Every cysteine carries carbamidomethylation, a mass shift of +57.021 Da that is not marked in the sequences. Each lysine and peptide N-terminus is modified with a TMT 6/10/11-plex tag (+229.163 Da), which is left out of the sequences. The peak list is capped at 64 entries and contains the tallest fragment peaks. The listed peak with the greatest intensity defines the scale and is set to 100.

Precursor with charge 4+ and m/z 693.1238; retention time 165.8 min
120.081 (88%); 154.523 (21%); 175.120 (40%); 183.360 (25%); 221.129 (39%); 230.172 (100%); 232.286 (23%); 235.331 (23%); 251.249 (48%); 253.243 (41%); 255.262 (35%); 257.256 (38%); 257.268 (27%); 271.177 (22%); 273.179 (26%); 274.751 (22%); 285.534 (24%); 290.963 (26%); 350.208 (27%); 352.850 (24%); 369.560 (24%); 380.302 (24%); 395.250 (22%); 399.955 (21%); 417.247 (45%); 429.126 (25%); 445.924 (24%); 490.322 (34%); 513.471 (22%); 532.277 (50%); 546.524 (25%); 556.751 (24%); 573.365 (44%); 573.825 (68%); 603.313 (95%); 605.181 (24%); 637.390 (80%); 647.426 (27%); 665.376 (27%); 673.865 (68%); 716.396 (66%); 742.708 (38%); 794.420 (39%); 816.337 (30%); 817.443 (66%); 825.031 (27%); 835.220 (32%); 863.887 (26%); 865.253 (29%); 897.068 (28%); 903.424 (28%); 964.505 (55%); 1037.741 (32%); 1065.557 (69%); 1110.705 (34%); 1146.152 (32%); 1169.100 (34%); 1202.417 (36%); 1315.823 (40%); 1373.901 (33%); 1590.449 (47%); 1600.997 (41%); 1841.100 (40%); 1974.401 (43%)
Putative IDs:
1. SKDEVEAEATSVTFTLADEIR	90%
PTMs: only the fixed ones | Cleavages seen: 11 of 20 | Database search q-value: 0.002 | Stretches of unproven order: S1-D3, E4-E6, A7-E8, A9-V12, E19-I20
Annotated peaks:
120.081 (88%) imm. F; 154.523 (21%) none; 175.120 (40%) y1; 183.360 (25%) none; 221.129 (39%) none; 230.172 (100%) whole tag; 232.286 (23%) none; 235.331 (23%) none; 251.249 (48%) none; 253.243 (41%) none; 255.262 (35%) none; 257.256 (38%) none; 257.268 (27%) none; 271.177 (22%) y2-NH3; 273.179 (26%) none; 274.751 (22%) none; 285.534 (24%) none; 290.963 (26%) none; 350.208 (27%) none; 352.850 (24%) none; 369.560 (24%) none; 380.302 (24%) none; 395.250 (22%) b3^2+; 399.955 (21%) none; 417.247 (45%) y3; 429.126 (25%) none; 445.924 (24%) none; 490.322 (34%) none; 513.471 (22%) none; 532.277 (50%) y4; 546.524 (25%) none; 556.751 (24%) none; 573.365 (44%) none; 573.825 (68%) b6^2+; 603.313 (95%) y5; 605.181 (24%) none; 637.390 (80%) none; 647.426 (27%) none; 665.376 (27%) none; 673.865 (68%) b8^2+; 716.396 (66%) y6; 742.708 (38%) none; 794.420 (39%) b11-H2O^2+; 816.337 (30%) none; 817.443 (66%) y7; 825.031 (27%) none; 835.220 (32%) none; 863.887 (26%) none; 865.253 (29%) none; 897.068 (28%) none; 903.424 (28%) none; 964.505 (55%) y8; 1037.741 (32%) none; 1065.557 (69%) y9; 1110.705 (34%) none; 1146.152 (32%) none; 1169.100 (34%) none; 1202.417 (36%) none; 1315.823 (40%) none; 1373.901 (33%) none; 1590.449 (47%) none; 1600.997 (41%) none; 1841.100 (40%) none; 1974.401 (43%) none

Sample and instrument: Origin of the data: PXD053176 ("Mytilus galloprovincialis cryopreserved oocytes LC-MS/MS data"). The sample was obtained from Mytilus galloprovincialis. Experimental condition: material: oocytes; multiplexed conditions: seawater control, DMSO 1.5 M, ethylene glycol 1.5 M, each cryoprotectant with flash freezing or monitored slow freezing; fraction: 3. Digestion enzyme: trypsin. Acquisition was done on LTQ Orbitrap Elite.